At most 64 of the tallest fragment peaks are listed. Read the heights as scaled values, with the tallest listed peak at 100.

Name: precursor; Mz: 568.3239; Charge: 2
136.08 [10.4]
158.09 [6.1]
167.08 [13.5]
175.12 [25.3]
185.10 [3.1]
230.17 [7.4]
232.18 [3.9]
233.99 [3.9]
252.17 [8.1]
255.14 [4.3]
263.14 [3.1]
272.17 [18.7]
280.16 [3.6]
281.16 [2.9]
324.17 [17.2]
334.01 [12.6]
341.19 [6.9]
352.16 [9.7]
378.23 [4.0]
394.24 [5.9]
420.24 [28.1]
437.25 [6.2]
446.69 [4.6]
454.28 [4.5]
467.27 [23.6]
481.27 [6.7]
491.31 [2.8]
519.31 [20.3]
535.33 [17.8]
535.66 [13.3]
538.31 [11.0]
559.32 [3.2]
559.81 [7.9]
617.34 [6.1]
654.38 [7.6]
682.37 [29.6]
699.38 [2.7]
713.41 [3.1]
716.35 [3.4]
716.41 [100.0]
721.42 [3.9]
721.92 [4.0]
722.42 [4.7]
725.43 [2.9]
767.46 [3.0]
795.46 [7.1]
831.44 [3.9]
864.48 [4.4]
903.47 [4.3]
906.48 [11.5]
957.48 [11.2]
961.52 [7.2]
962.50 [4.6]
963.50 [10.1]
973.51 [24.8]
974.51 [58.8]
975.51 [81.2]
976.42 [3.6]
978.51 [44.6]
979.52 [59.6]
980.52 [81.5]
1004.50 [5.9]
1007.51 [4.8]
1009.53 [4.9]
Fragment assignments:
  175.12 y1+ +R
  272.17 y2+ +P
  341.19 y3+ +S(-h2o)
  454.28 y4+ +L
  617.34 y5+ +Y
  716.41 y6+ +V
  420.24 b1+ +(tmtpro)-D
  519.31 b2+ +V
  682.37 b3+ +Y
  795.46 b4+ +L
  864.48 b5+ +S(-h2o)
  961.52 b6+ +P
  158.09 y1-NH3+
  255.14 y2-NH3+
  324.17 y3-NH3+
  437.25 y4-NH3+
  699.38 y6-NH3+
  491.31 a2+
  654.38 a3+
  767.46 a4+
  559.32 p-H2O++
  559.81 p-NH3++
  280.16 internal LS(-h2o)P
  136.08 Imm-Y
Sequences that fit:
1) (tmtpro)-DVYLS(-h2o)PR [good]
Molecular formula: C46[13C]7H83N11[15N]2O14
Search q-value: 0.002
Order not fixed by the main ion series: none

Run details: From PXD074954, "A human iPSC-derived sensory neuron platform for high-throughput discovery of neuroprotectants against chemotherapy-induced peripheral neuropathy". Biological source: Homo sapiens. The sample: run type: fraction series; extract: Fe-NTA phosphopeptide enrichment; fraction: 22. For digestion, trypsin was used. Acquisition: HCD on Orbitrap Ascend.